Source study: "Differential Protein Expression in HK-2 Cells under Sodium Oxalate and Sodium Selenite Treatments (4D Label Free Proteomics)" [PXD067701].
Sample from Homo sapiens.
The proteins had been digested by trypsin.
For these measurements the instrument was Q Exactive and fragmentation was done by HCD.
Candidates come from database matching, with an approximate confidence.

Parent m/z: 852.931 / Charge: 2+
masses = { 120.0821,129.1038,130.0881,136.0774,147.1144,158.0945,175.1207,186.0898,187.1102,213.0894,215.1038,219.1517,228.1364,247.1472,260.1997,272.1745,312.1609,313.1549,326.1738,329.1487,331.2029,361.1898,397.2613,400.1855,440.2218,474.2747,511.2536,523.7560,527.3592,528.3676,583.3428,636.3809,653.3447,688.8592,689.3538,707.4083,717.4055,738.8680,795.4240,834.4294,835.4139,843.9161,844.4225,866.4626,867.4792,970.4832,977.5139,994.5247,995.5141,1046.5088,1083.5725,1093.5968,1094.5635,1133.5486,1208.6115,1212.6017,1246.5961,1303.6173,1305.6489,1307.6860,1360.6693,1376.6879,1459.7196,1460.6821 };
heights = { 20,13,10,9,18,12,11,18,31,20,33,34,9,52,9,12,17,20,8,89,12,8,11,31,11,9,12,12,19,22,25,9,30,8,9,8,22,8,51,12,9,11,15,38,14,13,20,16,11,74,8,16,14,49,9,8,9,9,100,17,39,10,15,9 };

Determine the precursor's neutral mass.
Applying (m/z − 1.00728) × 2 yields 1703.847 Da.

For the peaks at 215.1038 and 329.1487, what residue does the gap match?
Spacing 114.0449 -> asparagine (N), residue mass 114.0429.

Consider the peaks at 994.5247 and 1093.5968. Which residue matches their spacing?
The spacing comes out at 99.0721. That corresponds to valine (V), residue mass 99.0684.

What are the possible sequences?
* DVNAPDVQAPDWHLK: 0.99

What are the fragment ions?
129.10 y1-H2O+; 130.09 y1-NH3+; 147.11 y1+; 158.09 int. NA-CO; 186.09 int. NA; 187.11 a2+; 213.09 int. PD; 215.10 b2+; 228.14 int. VQ; 260.20 y2+; 312.16 int. PDV; 329.15 b3+; 397.26 y3+; 400.19 b4+; 440.22 int. PDVQ; 511.25 int. PDVQA; 583.34 y4+; 653.34 y11++; 688.86 y12++; 795.42 y6+; 843.92 prec-H2O++; 844.42 prec-NH3++; 866.46 y7+; 977.51 y8-NH3+; 994.52 y8+; 1093.60 y9+; 1208.61 y10+; 1305.65 y11+; 1376.69 y12+

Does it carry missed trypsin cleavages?
It has none.